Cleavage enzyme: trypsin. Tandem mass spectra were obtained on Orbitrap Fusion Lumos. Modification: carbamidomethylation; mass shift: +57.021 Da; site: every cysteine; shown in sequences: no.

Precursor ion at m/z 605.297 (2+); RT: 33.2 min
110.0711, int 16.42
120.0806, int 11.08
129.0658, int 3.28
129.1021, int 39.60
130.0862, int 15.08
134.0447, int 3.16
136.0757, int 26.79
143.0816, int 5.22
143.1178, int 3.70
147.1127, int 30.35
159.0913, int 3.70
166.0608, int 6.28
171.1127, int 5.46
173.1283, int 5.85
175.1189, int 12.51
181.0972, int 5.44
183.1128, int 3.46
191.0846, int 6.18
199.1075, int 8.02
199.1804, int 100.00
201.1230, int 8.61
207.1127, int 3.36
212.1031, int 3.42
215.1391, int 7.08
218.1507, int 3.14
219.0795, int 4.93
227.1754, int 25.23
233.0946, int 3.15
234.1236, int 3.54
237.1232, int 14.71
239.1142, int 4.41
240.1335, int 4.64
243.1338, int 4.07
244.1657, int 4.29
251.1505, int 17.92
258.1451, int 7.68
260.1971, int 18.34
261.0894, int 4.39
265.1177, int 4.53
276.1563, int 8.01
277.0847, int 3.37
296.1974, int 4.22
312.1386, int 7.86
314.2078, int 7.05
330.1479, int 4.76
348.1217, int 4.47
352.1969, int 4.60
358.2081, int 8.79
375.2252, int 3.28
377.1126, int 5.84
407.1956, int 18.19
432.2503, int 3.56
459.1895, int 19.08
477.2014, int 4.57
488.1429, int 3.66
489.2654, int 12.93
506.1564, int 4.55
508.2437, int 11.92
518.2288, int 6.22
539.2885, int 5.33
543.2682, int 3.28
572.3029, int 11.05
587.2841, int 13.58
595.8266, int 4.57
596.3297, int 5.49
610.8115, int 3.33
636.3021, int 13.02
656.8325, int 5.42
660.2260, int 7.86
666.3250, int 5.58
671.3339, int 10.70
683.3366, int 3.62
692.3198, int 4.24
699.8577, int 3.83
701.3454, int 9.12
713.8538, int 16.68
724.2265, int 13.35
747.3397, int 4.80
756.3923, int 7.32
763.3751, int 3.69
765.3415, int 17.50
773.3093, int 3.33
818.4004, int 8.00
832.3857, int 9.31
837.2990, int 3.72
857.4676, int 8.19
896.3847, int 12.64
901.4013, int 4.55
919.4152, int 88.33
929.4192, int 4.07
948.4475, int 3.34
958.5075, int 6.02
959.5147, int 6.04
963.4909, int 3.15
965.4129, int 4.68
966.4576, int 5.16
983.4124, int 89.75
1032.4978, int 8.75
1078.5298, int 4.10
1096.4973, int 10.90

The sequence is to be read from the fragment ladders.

At charge 2+, a precursor m/z of 605.297 gives a neutral mass of 1208.579 Da.

y ladder, starting at 19.018 for water plus a proton, read from the C-terminus:
y1 147.1127: +128.0949 = K
y2 260.1971: +113.0844 = L/I
y3 375.2252: +115.0281 = D
y4 432.2503: +57.0251 = G
y5 489.2654: +57.0151 = G
y6 636.3021: +147.0367 = M(+15.99)
y7 765.3415: +129.0394 = E
y8 896.3847: +131.0432 = M
y9 983.4124: +87.0277 = S
y10 1096.4973: +113.0849 = L/I
Going from the last y ion to the whole peptide (MH+): 113.09 = L/I

b ladder, read from the N-terminal end, beginning with a proton (1.007):
b2 227.1754: +226.1681 = possibly L/I + L/I
b3 314.2078: +87.0324 = S

The sequence assigned to this spectrum is IISMEM(ox)GGDIK, and its computed mass is 1208.578 Da. The mass differences alone cannot distinguish L from I.

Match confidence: 99%
Annotation:
* 129.1021 = y1-H2O
* 130.0862 = y1-NH3
* 147.1127 = y1
* 199.1804 = a2
* 227.1754 = b2
* 260.1971 = y2
* 296.1974 = b3-H2O
* 314.2078 = b3
* 348.1217 = int. SME
* 375.2252 = y3
* 377.1126 = int. M(ox)GGD
* 432.2503 = y4
* 489.2654 = y5
* 572.3029 = y6-CH4SO
* 636.3021 = y6
* 701.3454 = y7-CH4SO
* 747.3397 = y7-H2O
* 765.3415 = y7
* 832.3857 = y8-CH4SO
* 896.3847 = y8
* 919.4152 = y9-CH4SO
* 965.4129 = y9-H2O
* 983.4124 = y9
* 1032.4978 = y10-CH4SO
* 1096.4973 = y10